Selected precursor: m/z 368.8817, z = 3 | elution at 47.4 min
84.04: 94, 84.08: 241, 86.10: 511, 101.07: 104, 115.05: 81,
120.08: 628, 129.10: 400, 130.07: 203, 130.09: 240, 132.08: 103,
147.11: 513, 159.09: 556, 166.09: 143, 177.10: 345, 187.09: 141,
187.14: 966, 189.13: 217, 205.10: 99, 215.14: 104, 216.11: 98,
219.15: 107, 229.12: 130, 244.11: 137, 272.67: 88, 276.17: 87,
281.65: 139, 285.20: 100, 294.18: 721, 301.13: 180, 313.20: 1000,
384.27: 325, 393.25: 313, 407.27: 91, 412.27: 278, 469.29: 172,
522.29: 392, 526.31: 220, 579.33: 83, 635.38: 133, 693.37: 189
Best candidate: RVGVGGWVFK, probability 99%
PTMs: none; Calculated monoisotopic mass: 1103.6240 Da; Precursor mass error: -0.7 ppm; Intensity explained: 63%; Backbone bonds with an ion: 7 of 9
Ion assignments:
* 84.08 = imm(K-NH3)
* 115.05 = internal GG
* 120.08 = b2-NH3++
* 129.10 = y1-H2O+
* 130.09 = y1-NH3+
* 147.11 = y1+
* 159.09 = imm(W)
* 216.11 = internal GW-CO
* 244.11 = internal GW
* 276.17 = y2-H2O+
* 281.65 = y4-NH3++
* 285.20 = a3+
* 294.18 = y2+
* 301.13 = internal GGW
* 313.20 = b3+
* 384.27 = a4+
* 393.25 = y3+
* 412.27 = b4+
* 469.29 = b5+
* 526.31 = b6+
* 579.33 = y4+
* 693.37 = y6+

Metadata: The sample: organism: Arabidopsis thaliana; strain: Columbia; material: leaf apoplastic fluid; genotype: wild type; extract: Lys-C/trypsin digest. Digestion enzyme: trypsin. Fragmentation by HCD; spectra measured on Q Exactive.